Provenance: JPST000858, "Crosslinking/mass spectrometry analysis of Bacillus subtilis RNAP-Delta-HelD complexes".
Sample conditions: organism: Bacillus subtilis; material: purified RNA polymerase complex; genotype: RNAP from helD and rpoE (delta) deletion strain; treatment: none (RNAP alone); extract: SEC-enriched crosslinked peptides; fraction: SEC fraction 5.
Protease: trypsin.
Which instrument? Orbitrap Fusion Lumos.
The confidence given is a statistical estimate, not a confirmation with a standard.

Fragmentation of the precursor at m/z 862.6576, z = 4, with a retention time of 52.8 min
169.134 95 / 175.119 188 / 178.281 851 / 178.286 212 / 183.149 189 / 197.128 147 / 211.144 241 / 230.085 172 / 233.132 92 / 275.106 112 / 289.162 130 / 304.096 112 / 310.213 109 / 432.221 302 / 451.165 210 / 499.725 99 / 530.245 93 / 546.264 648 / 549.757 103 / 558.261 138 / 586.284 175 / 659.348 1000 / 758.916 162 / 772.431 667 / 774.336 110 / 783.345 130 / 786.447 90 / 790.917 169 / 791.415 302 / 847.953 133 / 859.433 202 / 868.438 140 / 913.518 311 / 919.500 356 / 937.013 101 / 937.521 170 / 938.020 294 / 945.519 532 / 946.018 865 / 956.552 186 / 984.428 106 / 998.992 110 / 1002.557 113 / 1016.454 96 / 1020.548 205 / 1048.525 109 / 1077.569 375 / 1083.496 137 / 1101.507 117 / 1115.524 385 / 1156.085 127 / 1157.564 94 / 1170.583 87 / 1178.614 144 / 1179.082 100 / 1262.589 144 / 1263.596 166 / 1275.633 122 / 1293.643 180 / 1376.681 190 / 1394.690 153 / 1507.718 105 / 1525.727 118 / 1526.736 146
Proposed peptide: ETGEVKDQEVFMGDFPIMTDTGTFIINGAER
Probability: 0.99
PTMs: none; Chemical formula: C150H231N37O52S2; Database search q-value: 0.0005
Fragment assignments: 175.119 [y1] | 432.221 [y4] | 546.264 [y5] | 659.348 [y6] | 772.431 [y7] | 919.500 [y8] | 1020.548 [y9] | 1077.569 [y10] | 1178.614 [y11] | 1293.643 [y12] | 1394.690 [y13] | 1525.727 [y14] | 868.438 [y16²⁺] | 1016.454 [b9] | 1115.524 [b10] | 558.261 [b10²⁺] | 1262.589 [b11] | 783.345 [b14²⁺] | 1275.633 [y12-H2O] | 1376.681 [y13-H2O] | 1507.718 [y14-H2O] | 859.433 [y16-H2O²⁺] | 499.725 [b9-H2O²⁺] | 774.336 [b14-H2O²⁺] | 183.149 [PI-CO internal] | 211.144 [PI internal] | 304.096 [MGD internal] | 451.165 [FMGD internal] | 1263.596 [b11 iso1] | 1526.736 [y14 iso1]